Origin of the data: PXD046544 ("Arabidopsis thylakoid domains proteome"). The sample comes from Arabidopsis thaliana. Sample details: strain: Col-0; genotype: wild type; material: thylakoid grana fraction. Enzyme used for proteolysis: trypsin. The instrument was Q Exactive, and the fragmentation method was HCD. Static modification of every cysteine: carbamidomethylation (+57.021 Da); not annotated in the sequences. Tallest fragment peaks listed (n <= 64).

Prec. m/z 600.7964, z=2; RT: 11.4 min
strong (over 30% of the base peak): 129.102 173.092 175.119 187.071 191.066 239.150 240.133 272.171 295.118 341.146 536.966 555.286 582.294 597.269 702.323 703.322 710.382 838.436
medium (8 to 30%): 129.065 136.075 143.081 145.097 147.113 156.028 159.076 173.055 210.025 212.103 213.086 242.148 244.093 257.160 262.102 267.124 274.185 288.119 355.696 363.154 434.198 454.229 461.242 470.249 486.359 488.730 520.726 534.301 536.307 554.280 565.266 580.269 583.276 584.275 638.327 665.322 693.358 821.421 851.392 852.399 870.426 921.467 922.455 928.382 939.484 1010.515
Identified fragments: 191.066 y2, 262.102 y3, 363.154 y4, 257.160 b2, 710.382 b6, 355.696 b6++, 838.436 b7, 939.484 b8, 470.249 b8++, 1010.515 b9, 173.055 y2-H2O, 244.093 y3-H2O, 239.150 b2-H2O, 240.133 b2-NH3, 580.269 b5-NH3, 693.358 b6-NH3, 821.421 b7-NH3, 921.467 b8-H2O, 922.455 b8-NH3, 461.242 b8-H2O++, 554.280 b10-H2O++, 288.119 internal TAD, 341.146 internal QPD, 454.229 internal PDQL
Shortlist: {"KQPDQLQTADG": "very strong"}
Elemental formula: C49H81N15O20
Mass error: +0.0 ppm
Peptide ends: one end was not made by the enzyme